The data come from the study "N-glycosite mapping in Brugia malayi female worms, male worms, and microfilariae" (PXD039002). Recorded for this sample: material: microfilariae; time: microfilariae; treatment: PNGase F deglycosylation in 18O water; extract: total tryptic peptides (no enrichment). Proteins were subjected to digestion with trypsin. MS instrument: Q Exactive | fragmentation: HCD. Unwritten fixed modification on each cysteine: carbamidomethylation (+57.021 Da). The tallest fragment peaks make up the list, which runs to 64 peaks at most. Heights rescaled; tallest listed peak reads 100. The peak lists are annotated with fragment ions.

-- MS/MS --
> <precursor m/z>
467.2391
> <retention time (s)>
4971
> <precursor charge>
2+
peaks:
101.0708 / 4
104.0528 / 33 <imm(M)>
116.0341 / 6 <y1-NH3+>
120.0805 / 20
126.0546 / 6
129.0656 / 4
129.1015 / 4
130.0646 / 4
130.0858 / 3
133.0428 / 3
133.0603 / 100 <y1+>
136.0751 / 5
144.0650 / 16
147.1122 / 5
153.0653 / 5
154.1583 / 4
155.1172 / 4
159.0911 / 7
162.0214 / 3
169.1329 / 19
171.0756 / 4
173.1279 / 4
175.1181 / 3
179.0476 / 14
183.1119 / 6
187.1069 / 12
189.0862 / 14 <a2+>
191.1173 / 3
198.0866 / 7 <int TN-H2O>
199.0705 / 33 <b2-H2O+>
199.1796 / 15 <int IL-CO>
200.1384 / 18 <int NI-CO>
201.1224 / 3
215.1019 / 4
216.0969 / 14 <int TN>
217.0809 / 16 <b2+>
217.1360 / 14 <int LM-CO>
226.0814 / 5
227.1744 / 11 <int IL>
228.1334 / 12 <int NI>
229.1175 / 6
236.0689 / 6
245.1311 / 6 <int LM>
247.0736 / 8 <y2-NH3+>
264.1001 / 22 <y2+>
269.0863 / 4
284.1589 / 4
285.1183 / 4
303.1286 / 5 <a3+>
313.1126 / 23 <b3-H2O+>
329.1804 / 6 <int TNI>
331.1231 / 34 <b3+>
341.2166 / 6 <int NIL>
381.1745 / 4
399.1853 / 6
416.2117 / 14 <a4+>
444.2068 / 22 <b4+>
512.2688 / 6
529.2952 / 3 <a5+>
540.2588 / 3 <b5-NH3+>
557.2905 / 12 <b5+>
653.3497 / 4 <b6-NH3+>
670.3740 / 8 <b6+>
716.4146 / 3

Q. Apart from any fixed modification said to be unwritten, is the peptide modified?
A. No, nothing to report.

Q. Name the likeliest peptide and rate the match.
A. DTNILLMN (confidence 99%)

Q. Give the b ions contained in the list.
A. b2, b3, b4, b5 and b6.

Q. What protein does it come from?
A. Bm1988, isoform b (bma-srp-2.5, A0A0J9XMW6), residues 178 to 185; it is shared, with other genes numbering 1.

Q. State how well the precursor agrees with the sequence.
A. Computed m/z 467.2391, giving -0.1 ppm error.